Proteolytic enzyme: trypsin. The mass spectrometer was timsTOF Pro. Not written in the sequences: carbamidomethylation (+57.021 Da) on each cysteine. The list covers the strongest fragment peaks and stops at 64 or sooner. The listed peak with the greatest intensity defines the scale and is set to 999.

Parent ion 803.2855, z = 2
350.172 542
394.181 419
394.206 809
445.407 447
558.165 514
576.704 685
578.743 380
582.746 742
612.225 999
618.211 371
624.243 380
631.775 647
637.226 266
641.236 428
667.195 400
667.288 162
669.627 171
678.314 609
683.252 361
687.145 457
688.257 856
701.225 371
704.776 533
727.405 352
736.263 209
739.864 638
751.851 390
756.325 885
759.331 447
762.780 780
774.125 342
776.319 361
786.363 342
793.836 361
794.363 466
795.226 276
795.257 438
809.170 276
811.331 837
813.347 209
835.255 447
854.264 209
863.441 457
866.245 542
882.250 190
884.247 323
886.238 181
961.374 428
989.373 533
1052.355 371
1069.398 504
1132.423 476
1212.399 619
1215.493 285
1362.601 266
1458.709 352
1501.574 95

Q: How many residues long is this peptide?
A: Residue count: 13.

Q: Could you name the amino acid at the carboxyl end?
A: K, that is, lysine.

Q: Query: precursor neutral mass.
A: Taking the proton mass 1.00728 off the m/z and then multiplying by 2 gives 1604.556 Da.

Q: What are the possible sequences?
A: DDCEQM[Oxidation]SGLCSCK (confidence 99%)

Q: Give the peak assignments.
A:
  394.181 y3
  667.288 y5
  688.257 y11^2+
  795.226 b6
  811.331 y7
  854.264 a7
  882.250 b7
  1052.355 b9
  1069.398 y9-NH3
  1212.399 b10
  1215.493 y10